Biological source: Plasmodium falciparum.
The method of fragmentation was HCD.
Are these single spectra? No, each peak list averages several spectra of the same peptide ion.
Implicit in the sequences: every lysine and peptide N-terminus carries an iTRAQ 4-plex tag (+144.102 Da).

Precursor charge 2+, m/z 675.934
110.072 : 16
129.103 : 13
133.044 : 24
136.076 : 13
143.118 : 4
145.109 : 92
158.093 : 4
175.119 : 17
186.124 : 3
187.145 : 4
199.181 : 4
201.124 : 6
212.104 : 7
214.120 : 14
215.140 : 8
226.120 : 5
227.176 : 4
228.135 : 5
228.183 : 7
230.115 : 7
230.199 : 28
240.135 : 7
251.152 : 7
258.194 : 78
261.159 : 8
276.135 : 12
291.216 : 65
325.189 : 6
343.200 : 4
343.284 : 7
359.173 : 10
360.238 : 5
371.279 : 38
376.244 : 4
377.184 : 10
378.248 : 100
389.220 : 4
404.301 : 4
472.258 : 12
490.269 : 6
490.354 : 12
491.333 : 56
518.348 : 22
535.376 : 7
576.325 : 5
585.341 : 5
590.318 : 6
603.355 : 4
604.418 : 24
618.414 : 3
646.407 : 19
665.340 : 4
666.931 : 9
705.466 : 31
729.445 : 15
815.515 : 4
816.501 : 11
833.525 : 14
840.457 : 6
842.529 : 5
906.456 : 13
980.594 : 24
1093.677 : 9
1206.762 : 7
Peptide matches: {"LIFQTIISK": "99%"}
Modified residues: only the fixed ones
Chemical formula: C59[13C]6H111N13[15N]2O15
Share of listed intensity explained: 78%
Bond coverage: 8 of 8
Order not fixed by the main ion series: none
Labelled peaks:
145.11 whole tag
187.15 int TI-CO
199.18 int II-CO
201.12 int IS
212.10 int QT-H2O
215.14 int TI
227.18 int II
230.12 int QT
230.20 a1
258.19 b1
261.16 int IF
276.14 int FQ
291.22 y1
325.19 int QTI-H2O
343.20 int QTI
343.28 a2
359.17 int FQT-H2O
360.24 y2-H2O
371.28 b2
377.18 int FQT
378.25 y2
389.22 int IFQ
490.27 int IFQT
490.35 a3
491.33 y3
518.35 b3
604.42 y4
618.41 a4
646.41 b4
666.93 precursor-H2O++
705.47 y5
729.45 b5-H2O
815.52 y6-H2O
816.50 y6-NH3
833.53 y6
842.53 b6-H2O
980.59 y7
1093.68 y8